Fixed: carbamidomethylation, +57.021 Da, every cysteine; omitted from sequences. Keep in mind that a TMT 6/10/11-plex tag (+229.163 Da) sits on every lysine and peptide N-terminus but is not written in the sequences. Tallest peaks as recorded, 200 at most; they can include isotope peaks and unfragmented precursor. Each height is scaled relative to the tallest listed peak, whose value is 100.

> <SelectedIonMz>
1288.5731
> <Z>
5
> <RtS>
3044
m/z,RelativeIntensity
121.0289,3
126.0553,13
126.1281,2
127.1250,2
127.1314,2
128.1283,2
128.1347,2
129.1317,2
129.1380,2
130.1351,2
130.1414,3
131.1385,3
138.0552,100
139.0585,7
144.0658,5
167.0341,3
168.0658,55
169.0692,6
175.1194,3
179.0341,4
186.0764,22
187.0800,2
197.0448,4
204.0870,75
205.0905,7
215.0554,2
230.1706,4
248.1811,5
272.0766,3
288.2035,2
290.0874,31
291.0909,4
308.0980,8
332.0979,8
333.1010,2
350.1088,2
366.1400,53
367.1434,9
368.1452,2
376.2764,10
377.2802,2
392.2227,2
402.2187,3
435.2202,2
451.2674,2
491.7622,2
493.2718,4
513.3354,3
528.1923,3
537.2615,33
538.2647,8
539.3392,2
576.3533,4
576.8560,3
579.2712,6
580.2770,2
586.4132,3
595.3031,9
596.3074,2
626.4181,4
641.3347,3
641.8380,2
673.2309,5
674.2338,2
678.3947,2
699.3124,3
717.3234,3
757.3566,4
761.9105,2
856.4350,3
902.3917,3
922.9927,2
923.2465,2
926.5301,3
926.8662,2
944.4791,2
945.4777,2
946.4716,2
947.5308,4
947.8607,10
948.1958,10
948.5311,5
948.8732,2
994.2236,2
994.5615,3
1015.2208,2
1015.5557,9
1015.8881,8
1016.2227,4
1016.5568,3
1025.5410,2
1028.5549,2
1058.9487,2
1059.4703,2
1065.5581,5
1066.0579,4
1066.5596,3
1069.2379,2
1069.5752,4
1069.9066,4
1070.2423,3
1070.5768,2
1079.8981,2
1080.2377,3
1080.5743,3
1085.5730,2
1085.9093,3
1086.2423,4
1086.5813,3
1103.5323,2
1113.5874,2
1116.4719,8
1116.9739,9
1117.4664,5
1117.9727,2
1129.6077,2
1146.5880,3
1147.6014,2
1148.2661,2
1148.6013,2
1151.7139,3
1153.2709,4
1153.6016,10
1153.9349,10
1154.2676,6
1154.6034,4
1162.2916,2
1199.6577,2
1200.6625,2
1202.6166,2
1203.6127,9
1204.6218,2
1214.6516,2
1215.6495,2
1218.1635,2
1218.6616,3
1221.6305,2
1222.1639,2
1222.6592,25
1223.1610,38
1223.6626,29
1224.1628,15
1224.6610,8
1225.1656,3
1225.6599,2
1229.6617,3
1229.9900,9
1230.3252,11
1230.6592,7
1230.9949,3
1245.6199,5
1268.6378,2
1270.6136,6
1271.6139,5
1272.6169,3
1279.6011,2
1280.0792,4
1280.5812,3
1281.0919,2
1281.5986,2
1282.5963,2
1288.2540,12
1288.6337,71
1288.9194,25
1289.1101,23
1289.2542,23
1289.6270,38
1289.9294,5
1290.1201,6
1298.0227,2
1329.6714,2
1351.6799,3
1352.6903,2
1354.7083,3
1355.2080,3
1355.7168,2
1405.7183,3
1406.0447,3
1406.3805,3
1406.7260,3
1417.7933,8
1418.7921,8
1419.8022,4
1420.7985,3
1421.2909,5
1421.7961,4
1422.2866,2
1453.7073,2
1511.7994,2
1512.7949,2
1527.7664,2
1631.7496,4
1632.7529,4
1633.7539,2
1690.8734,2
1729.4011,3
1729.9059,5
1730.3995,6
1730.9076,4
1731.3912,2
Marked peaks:
376.2764 → y1 +K
513.3354 → y2 +H
626.4181 → y3 +I
1028.5549 → y7
1129.6077 → y8 +T
402.2187 → b2 +GD
435.2202 → b6++
491.7622 → b7++ +I
641.3347 → b10++ +LEG
761.9105 → b12++ +LQ
138.0552 → ox HexNAc fragment
144.0658 → ox HexNAc fragment
168.0658 → ox HexNAc-2H2O
186.0764 → ox HexNAc-H2O
204.0870 → ox HexNAc
290.0874 → ox NeuGc-H2O
308.0980 → ox NeuGc
366.1400 → ox HexHexNAc
528.1923 → ox Hex2HexNAc
1085.5730 → Y0+++
1153.2709 → Y1+++
1729.4011 → Y1++
230.1706 → tag ion
126.1281 → reporter ion
127.1250 → reporter ion
127.1314 → reporter ion
128.1283 → reporter ion
128.1347 → reporter ion
129.1317 → reporter ion
129.1380 → reporter ion
130.1351 → reporter ion
130.1414 → reporter ion
131.1385 → reporter ion
139.0585 → ox HexNAc fragment isotope
169.0692 → ox HexNAc-2H2O isotope
187.0800 → ox HexNAc-H2O isotope
205.0905 → ox HexNAc isotope
291.0909 → ox NeuGc-H2O isotope
367.1434 → ox HexHexNAc isotope
368.1452 → ox HexHexNAc 2nd isotope
377.2802 → y1 isotope
641.8380 → b10++ isotope
1085.9093 → Y0+++ isotope
1086.2423 → Y0+++ 2nd isotope
1086.5813 → Y0+++ 3rd isotope
1153.6016 → Y1+++ isotope
1153.9349 → Y1+++ 2nd isotope
1154.2676 → Y1+++ 3rd isotope
1729.9059 → Y1++ isotope
1730.3995 → Y1++ 2nd isotope
1730.9076 → Y1++ 3rd isotope
Possible identities:
* GDTHTQILEGLQFNLTQTSEADIHK, glycosylated (about 3184 Da of glycan, composition uncertain): 90%

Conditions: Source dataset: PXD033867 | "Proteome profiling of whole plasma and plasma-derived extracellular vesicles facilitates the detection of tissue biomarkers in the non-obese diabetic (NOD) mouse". In terms of species, the sample is from Mus musculus. Plasma depleted of albumin, transferrin and IgG, TMT 10-plex labelled, peptides fractionated by HiRIEF (IPG 3-10), then LC-MS/MS on Q Exactive HF. Conditions of this sample: strain: NOD; fraction: HiRIEF fraction 02. Digestion protease: trypsin. Instrument used: Q Exactive HF. Fragmentation used: HCD.